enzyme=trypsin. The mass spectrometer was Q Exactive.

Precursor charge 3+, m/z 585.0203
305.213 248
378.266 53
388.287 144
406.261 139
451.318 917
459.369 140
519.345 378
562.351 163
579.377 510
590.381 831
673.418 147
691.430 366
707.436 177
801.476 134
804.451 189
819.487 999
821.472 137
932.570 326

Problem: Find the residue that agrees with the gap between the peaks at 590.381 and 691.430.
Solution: Gap: 101.049 | Match: threonine (T) | Residue mass: 101.048

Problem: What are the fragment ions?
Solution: 305.21: whole tag; 378.27: a1; 406.26: b1; 451.32: y1; 519.35: b2; 562.35: y2-NH3; 579.38: y2; 590.38: b3; 673.42: b4-H2O; 691.43: b4; 707.44: y3; 801.48: b5-H2O; 804.45: y4-NH3; 819.49: b5; 821.47: y4; 932.57: b6

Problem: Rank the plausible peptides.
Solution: [+304.2071]-TLATQLNQQK[+304.2071]
Probability correct: 0.99

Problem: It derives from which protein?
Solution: Dystonin (DST, Q03001), residues 1326 to 1335.

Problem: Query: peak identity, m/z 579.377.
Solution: The peak at m/z 579.377 comes from y2, that is, the last 2 residues (QK), charge 1+.

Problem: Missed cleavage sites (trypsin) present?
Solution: The peptide contains none.

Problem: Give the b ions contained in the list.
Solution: b1, b2, b3, b4, b5 and b6.